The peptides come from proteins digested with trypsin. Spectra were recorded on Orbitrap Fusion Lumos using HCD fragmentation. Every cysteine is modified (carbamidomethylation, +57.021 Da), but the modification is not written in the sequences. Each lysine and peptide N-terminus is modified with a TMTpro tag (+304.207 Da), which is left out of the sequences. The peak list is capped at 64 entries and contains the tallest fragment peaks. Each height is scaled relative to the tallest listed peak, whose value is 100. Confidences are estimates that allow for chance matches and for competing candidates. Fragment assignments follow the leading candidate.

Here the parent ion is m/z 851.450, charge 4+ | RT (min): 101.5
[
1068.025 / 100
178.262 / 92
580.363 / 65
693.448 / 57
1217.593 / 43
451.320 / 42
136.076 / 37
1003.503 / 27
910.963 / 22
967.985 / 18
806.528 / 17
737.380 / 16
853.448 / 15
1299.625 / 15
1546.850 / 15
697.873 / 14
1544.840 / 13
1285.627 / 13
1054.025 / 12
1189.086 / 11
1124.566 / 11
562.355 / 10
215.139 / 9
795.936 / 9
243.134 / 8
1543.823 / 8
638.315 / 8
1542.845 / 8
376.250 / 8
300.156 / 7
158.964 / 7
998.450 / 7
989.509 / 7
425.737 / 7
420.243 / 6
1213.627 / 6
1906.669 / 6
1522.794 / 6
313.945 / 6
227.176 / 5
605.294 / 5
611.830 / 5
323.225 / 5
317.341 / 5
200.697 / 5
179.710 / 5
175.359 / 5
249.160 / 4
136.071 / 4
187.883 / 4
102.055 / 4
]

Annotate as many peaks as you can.
451.320: y1 +K, 580.363: y2 +E, 693.448: y3 +L, 806.528: y4 +I, 420.243: b1 +D, 638.315: b3 +SM, 737.380: b4 +V, 697.873: b9^2+, 795.936: b11^2+ +PV, 853.448: b12^2+ +D, 910.963: b13^2+ +D, 967.985: b15^2+ +GG, 1003.503: b16^2+ +A, 1068.025: b17^2+ +E, 1124.566: b18^2+ +I, 1189.086: b19^2+ +E, 1217.593: b20^2+ +G, 562.355: y2-H2O, 215.139: internal LT, 227.176: internal IL, 243.134: internal EI, 300.156: internal IEG, 102.055: immonium E, 136.076: immonium Y

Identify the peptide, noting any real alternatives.
DSMVLTWTRPVDDGGAEIEGYILEK
Confidence in the match: 99%

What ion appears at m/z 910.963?
Assignment for m/z 910.963: b13^2+, i.e. the first 13 residues (DSMVLTWTRPVDD), charge 2+.